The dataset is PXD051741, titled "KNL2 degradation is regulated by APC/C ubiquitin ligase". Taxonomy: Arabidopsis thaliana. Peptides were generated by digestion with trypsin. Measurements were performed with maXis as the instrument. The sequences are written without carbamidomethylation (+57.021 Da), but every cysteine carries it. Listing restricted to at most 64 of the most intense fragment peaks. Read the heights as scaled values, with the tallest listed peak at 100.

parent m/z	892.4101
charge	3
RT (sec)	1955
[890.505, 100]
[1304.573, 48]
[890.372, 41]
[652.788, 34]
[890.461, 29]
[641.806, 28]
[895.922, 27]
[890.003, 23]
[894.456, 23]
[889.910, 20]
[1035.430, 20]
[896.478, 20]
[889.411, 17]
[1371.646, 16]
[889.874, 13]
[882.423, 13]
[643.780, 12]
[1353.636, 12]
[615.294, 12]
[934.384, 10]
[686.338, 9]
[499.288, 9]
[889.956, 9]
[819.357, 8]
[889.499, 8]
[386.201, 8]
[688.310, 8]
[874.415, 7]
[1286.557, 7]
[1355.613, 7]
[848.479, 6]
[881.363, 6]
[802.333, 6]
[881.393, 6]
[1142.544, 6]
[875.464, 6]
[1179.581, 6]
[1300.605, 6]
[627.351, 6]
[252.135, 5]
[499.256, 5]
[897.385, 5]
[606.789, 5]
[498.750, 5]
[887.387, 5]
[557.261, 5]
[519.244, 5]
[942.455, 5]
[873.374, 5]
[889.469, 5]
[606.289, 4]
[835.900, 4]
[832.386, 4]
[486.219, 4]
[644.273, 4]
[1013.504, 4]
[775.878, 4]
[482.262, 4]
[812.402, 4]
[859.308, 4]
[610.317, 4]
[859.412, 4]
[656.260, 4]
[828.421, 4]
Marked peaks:
mz,ion
519.244,y4
819.357,y7
934.384,y8
1035.430,y9
1304.573,y12
652.788,y12(2+)
688.310,y13(2+)
386.201,b4
499.288,b5
627.351,b6
828.421,b8
942.455,b9
1013.504,b10
1142.544,b11
1300.605,b13
1371.646,b14
802.333,y7-NH3
1286.557,y12-H2O
643.780,y12-H2O(2+)
644.273,y12-NH3(2+)
482.262,b5-NH3
610.317,b6-NH3
1353.636,b14-H2O
486.219,internal PTATD
Sequence: SALNIQNSNAESAAPTATDGNEESQR, 0.99
Theoretical neutral mass: 2674.2067 Da | Mass error: +0.7 ppm | Matched intensity: 33% | Bonds covered: 13 of 25 | Observed mass: 2674.208 Da | Order taken from the database: S1-N4, N7-S8, S12-A13, P15-A17, G20-E22, E23-R26